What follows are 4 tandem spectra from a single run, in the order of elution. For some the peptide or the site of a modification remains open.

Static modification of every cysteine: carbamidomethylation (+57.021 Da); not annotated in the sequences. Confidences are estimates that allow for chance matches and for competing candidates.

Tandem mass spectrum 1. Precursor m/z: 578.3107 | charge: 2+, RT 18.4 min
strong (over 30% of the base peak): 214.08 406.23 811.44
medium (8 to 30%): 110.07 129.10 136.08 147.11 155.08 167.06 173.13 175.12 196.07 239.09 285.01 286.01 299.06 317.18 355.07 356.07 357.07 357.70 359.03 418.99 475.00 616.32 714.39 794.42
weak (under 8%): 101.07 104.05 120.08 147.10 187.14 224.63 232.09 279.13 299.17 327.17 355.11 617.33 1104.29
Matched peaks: 175.12 y_1, 617.33 y_6, 714.39 y_7, 357.70 y_7(2+), 811.44 y_8, 406.23 y_8(2+), 232.09 b_3, 794.42 y_8-17, 214.08 b_3-18, 327.17 b_4-18
Candidate sequences: {"GSSLPPNAGTVR": "very likely, 90%"}
Protein's organism: Chlamydomonas reinhardtii; Neutral mass: 1154.607 Da

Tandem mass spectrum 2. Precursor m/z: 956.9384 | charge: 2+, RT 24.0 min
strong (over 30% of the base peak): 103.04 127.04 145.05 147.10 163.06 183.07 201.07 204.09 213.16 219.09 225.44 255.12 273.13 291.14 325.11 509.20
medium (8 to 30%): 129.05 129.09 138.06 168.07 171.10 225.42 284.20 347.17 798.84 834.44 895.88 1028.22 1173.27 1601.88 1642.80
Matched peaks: -
Candidate sequences: not identified
Neutral mass: 1911.862 Da

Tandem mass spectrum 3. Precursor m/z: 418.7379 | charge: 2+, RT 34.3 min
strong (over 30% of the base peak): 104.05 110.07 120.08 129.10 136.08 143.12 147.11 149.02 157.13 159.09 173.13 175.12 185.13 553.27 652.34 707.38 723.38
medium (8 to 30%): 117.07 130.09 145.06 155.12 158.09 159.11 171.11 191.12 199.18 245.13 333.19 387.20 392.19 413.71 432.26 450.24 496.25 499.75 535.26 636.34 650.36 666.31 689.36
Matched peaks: 175.12 y_1, 496.25 y_4, 553.27 y_5, 652.34 y_6, 723.38 y_7, 185.13 b_2, 158.09 y_1-17, 245.13 y_2-17, 392.19 y_3-17, 535.26 y_5-18, 157.13 a_2, 117.07 internal GS-28, 143.12 internal AV-28, 145.06 internal GS, 171.11 internal AV, 120.08 F immonium
Candidate sequences: {"LAVGSFSR": "very likely, 85%", "anything else": "long shot, 15%"}
Protein's organism: Chlamydomonas reinhardtii; Neutral mass: 835.461 Da

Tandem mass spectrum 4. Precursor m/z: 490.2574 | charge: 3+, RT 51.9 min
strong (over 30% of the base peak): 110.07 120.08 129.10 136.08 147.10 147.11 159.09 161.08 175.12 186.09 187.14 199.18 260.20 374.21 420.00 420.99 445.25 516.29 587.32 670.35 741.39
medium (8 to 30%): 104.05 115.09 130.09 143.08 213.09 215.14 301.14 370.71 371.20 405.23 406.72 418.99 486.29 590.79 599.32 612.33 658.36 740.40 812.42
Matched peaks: -
Candidate sequences: unknown
Neutral mass: 1467.750 Da
Seems to contain ions of: KAAADAAAAAAAAAAGAR (3+, m/z 490.60): 175.12 y_1, 374.21 y_4, 445.25 y_5, 516.29 y_6, 587.32 y_7, 599.32 b_7, 658.36 y_8, 670.35 b_8, 741.39 b_9, 812.42 b_10

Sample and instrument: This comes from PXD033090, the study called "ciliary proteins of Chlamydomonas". Sampled organism(s): Chlamydomonas reinhardtii. The study asks how different transition zone proteins control the protein composition of cilia in Chlamydomonas reinhardtii. Cilia were isolated from wild type and three transition zone mutants (tctn1, cep290, nphp4) and profiled by label-free proteomics. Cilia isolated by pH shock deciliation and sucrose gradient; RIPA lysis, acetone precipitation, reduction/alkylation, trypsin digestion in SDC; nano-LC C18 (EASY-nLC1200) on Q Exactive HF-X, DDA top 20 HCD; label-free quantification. The sample: strain: 21gr (CC-1690, mt+); genotype: wild type; material: cilia. Proteins were digested with trypsin. Fragmented using HCD.